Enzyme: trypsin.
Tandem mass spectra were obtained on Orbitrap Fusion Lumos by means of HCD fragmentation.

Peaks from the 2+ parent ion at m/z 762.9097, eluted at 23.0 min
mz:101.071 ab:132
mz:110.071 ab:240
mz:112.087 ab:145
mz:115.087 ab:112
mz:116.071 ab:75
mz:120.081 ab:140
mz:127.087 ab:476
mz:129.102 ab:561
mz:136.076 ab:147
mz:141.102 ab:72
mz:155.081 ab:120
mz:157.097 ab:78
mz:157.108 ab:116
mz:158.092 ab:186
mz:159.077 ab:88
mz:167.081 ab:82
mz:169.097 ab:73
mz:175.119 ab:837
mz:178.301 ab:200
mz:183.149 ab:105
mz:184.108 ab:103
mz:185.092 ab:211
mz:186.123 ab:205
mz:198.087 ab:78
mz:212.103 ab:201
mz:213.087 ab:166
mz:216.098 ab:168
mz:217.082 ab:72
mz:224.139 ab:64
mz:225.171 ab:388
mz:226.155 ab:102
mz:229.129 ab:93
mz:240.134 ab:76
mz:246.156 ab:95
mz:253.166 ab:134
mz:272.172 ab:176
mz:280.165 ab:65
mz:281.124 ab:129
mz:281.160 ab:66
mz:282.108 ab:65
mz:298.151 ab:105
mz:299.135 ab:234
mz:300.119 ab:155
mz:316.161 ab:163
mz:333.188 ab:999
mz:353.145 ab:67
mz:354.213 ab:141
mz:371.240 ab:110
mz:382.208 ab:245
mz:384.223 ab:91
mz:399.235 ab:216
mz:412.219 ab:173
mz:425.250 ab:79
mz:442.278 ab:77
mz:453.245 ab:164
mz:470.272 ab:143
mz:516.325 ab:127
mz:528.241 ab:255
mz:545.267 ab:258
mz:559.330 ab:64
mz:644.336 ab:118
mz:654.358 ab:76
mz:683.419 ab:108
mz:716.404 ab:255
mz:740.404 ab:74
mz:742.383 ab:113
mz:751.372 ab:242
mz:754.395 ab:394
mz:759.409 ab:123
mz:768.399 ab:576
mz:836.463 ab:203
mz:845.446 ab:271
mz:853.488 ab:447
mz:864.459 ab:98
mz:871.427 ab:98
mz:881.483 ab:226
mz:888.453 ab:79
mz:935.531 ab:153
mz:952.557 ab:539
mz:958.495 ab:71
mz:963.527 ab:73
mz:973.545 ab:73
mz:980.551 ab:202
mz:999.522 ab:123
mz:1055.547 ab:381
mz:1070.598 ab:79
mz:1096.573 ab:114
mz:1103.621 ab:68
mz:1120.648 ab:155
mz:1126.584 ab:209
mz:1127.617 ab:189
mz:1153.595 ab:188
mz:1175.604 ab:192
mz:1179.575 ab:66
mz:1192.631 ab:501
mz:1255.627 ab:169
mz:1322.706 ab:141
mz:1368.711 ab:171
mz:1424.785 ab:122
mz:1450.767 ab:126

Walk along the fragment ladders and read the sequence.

Since the precursor at m/z 762.9097 has charge 2+, its neutral mass is 1523.805 Da.

y series, reading in from the C-terminus, initial value water plus a proton (19.018):
y1 175.119: +156.101 = R
y2 246.156: +71.037 = A
y3 333.188: +87.032 = S
y5 545.267: +212.079 = tentatively D + P, order unknown
y6 644.336: +99.069 = V
y ion 958.495: +314.159 = tentatively K + W, order unknown
y ion 1055.547: +97.052 = P
y ion 1126.584: +71.037 = A
y ion 1255.627: +129.043 = E
y ion 1368.711: +113.084 = L/I
Interval from the last y ion to the full peptide (MH+): 156.10 = R

b ions: N-terminus first, starting mass one proton (1.007):
b ion 399.235: +398.228 = an unresolved gap
b ion 470.272: +71.037 = A
b ion 654.358: +184.086 = tentatively P + S, order unknown
b ion 768.399: +114.041 = N
b ion 881.483: +113.084 = L/I
b ion 980.551: +99.068 = V
b ion 1192.631: +212.080 = tentatively D + P, order unknown
End of the b ladder to MH+ - H2O: 314.17 = tentatively K + W, order unknown

From b 654.358, y 958.495 and the neutral mass: 87.03 = S

The steps fix RLEAPSNLV[gap 212.080]SAR, where a mass stands for residues that they leave open. Leu and Ile weigh the same, so both are written L.

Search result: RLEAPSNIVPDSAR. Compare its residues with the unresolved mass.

212.080 = PD (calculated 212.080)
The whole peptide comes to 1523.806 Da, against 1523.805 measured.

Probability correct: 0.99
Peak assignments: [(175.12, "y1"), (246.16, "y2"), (333.19, "y3"), (545.27, "y5"), (644.34, "y6"), (958.50, "y9"), (1055.55, "y10"), (1126.58, "y11"), (1255.63, "y12"), (1368.71, "y13"), (399.24, "b3"), (470.27, "b4"), (654.36, "b6"), (768.40, "b7"), (881.48, "b8"), (980.55, "b9"), (1192.63, "b11"), (157.11, "y1-H2O"), (158.09, "y1-NH3"), (229.13, "y2-NH3"), (316.16, "y3-NH3"), (528.24, "y5-NH3"), (253.17, "b2-NH3"), (382.21, "b3-NH3"), (453.25, "b4-NH3"), (751.37, "b7-NH3"), (864.46, "b8-NH3"), (963.53, "b9-NH3"), (1175.60, "b11-NH3"), (371.24, "a3"), (442.28, "a4"), (740.40, "a7"), (853.49, "a8"), (952.56, "a9"), (754.40, "p-NH3++"), (141.10, "internal AP-CO"), (157.10, "internal PS-CO"), (159.08, "internal SA"), (167.08, "internal PS-H2O"), (169.10, "internal AP"), (185.09, "internal PS"), (213.09, "internal PD"), (281.12, "internal PSN-H2O"), (282.11, "internal PDS-H2O"), (299.14, "internal PSN"), (300.12, "internal PDS"), (412.22, "internal PSNI"), (112.09, "immonium R-NH3")]